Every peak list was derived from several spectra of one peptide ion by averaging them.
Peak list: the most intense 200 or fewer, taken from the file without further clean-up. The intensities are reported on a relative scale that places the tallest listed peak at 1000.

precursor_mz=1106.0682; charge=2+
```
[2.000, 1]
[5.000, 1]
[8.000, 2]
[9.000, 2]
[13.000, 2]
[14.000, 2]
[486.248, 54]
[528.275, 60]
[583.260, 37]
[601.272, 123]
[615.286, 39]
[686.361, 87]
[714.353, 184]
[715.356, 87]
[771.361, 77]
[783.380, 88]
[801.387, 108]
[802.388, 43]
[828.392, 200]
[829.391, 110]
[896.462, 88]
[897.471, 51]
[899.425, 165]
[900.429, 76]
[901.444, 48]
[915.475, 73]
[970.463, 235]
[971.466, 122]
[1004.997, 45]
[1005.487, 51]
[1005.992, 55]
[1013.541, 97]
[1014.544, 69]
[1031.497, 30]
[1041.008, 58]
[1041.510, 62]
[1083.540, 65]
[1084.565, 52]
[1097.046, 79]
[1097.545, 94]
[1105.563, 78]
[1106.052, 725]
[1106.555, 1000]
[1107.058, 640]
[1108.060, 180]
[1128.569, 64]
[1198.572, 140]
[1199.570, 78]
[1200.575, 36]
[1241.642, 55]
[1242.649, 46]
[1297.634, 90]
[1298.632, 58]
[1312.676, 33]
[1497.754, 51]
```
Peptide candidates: {"VEGLSDLSLVDIAAGGWHSTAL": "secure, 99%"}
Modifications: none | Calculated mass: 2210.1219 Da | Intensity explained: 91% | Bond coverage: 14 of 21 | Stretches of unproven order: V1-S5, H18-T20, A21-L22
Annotation:
528.28	y(5)
771.36	y(7)
828.39	y(8)
899.43	y(9)
970.46	y(10)
1083.54	y(11)
1198.57	y(12)
1297.63	y(13)
486.25	b(5)
601.27	b(6)
714.35	b(7)
801.39	b(8)
1013.54	b(10)
1128.57	b(11)
1241.64	b(12)
1312.68	b(13)
1497.75	b(16)
1005.00	b(20)^2
583.26	b(6)-H2O
783.38	b(8)-H2O
896.46	b(9)-H2O
1031.50	b(21)-H2O^2
686.36	a(7)
1097.05	precursor-H2O^2
1106.05	precursor^2
715.36	b(7) iso1
802.39	b(8) iso1
829.39	y(8) iso1
897.47	b(9)-H2O iso1
900.43	y(9) iso1
901.44	y(9) iso2
971.47	y(10) iso1
1005.49	b(20)^2 iso1
1005.99	b(20)^2 iso2
1014.54	b(10) iso1
1097.55	precursor-H2O^2 iso1
1106.56	precursor^2 iso1
1107.06	precursor^2 iso2
1199.57	y(12) iso1
1200.58	y(12) iso2
1242.65	b(12) iso1
1298.63	y(13) iso1

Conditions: The sample analysed here came from Zea mays. Fragmentation was carried out by CID.